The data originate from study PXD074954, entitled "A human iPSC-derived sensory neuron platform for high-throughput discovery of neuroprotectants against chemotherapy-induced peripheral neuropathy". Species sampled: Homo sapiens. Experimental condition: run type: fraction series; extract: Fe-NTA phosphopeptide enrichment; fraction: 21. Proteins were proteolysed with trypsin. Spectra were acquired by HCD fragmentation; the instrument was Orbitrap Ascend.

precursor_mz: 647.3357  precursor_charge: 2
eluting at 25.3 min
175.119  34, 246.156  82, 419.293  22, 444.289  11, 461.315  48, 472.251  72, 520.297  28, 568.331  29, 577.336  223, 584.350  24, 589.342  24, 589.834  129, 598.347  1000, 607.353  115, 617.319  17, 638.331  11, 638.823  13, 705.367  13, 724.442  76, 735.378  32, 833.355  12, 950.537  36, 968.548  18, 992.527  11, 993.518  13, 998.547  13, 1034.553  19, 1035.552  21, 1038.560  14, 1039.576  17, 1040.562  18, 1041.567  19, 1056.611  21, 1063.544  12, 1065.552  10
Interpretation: (tmtpro)-RPPS(ph)PEAR
Reliability: 99%
PTMs: a TMTpro tag on the N-terminus and phosphorylation on S4
Monoisotopic mass: 1292.6563 Da
Precursor error: +0.4 ppm
Backbone bonds with an ion: 4 of 7
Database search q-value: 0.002
Observed mass: 1292.657 Da
Stretches of unproven order: P2-S4, P5-E6
Interpreted peaks: y1 175.119 | y2 246.156 | b1 461.315 | y4 472.251 | parent-98^2+ 598.347 | parent-18^2+ 638.331 | parent-17^2+ 638.823 | b4-98 724.442 | y7-98 735.378 | y7 833.355 | b6-98 950.537